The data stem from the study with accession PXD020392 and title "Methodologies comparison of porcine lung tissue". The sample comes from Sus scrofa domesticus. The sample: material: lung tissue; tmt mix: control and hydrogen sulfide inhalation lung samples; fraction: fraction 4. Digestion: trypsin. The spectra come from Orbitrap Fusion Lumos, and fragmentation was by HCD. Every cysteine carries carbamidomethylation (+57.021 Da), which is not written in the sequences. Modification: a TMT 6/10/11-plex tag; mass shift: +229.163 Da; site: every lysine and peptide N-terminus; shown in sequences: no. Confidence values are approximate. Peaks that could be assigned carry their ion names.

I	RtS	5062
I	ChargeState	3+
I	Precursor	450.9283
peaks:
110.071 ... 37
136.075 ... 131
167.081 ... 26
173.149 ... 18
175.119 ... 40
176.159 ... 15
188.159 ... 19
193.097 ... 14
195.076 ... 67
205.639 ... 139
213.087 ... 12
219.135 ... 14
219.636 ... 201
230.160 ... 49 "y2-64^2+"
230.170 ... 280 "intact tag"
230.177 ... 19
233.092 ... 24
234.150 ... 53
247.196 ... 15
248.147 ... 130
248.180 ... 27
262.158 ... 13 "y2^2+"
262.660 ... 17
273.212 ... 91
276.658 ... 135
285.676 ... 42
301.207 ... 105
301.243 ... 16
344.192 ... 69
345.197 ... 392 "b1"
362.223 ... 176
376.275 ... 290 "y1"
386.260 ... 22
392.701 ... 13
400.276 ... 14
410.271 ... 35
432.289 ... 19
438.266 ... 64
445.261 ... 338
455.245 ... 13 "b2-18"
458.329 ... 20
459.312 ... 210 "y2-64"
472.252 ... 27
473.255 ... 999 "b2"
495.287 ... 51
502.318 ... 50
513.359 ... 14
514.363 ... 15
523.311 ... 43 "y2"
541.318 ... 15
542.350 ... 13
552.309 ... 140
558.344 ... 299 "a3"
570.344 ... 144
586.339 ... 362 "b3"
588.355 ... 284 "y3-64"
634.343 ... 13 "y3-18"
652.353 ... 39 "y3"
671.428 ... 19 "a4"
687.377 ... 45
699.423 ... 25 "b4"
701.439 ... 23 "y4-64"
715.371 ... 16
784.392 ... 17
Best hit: DQLIEM(+15.99)K
Estimated confidence: moderate, 80%
Other candidates: none
Neutral mass: 1349.763 Da